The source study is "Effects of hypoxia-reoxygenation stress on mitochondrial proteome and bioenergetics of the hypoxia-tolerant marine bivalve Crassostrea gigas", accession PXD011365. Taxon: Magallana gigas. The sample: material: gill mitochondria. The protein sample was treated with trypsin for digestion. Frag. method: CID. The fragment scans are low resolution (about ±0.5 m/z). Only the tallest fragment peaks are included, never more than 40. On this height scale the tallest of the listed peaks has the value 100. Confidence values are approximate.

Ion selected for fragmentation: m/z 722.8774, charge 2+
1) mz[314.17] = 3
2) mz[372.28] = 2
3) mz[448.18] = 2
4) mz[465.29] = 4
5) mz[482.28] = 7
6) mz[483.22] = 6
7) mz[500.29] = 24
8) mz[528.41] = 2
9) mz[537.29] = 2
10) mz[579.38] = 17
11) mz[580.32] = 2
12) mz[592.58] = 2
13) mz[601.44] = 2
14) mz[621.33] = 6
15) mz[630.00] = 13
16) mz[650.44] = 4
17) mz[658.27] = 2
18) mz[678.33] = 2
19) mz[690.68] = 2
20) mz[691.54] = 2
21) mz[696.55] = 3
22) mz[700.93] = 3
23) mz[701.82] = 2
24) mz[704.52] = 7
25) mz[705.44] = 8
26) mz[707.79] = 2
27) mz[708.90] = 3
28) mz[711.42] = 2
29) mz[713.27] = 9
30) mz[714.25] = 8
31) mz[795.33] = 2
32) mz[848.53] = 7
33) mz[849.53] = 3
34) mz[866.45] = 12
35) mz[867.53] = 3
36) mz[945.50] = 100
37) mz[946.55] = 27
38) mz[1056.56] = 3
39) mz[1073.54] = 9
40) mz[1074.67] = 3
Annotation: 579.38 y5 | 650.44 y6 +A | 945.50 y9 +PPT | 1073.54 y10 +Q | 630.00 y12^2 +GQ | 372.28 b4 | 500.29 b5 +Q | 866.45 b9 | 465.29 y4-NH3 | 1056.56 y10-NH3 | 867.53 b9 iso1 | 946.55 y9 iso1 | 1074.67 y10 iso1
First choice: SVGQQPPTAPSTFK
Match probability: 0.99
Calculated mass: 1443.7358 Da; Mass error: +3.1 ppm; Matched intensity: 68%; Bond coverage: 5 of 13; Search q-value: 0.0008; Precursor neutral mass: 1443.740 Da